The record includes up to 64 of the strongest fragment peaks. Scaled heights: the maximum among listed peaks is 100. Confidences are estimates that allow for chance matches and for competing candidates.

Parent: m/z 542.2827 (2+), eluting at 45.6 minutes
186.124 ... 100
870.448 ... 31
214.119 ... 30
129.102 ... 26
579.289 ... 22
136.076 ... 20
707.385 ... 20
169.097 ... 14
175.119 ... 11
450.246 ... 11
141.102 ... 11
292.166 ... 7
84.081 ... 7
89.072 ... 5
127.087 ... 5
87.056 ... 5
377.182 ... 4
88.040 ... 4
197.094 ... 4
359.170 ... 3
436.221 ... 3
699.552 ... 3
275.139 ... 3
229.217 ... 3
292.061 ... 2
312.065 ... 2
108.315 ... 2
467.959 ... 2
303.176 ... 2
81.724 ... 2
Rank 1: NVYKEFQR (high, 99%)
Modified residues: none; Molecular formula: C49H74N14O14; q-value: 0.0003; From protein: Uncharacterized protein (CHLRE_06g303850v5, A0A2K3DR53); Position in protein: 58-65; Protein's organism: Chlamydomonas reinhardtii; Order not fixed by the main ion series: N1-V2
Fragment assignments:
imm K-NH3: 84.08
a1: 87.06
imm Y: 136.08
y1: 175.12
a2: 186.12
b2-NH3: 197.09
b2: 214.12
internal YK: 292.17
y2: 303.18
b3-H2O: 359.17
b3: 377.18
y3: 450.25
y4: 579.29
y5: 707.39
y6: 870.45

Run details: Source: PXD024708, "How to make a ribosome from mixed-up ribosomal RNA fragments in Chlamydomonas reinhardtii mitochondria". The sample originates from Chlamydomonas reinhardtii. The digestion used trypsin. Spectra from Q Exactive.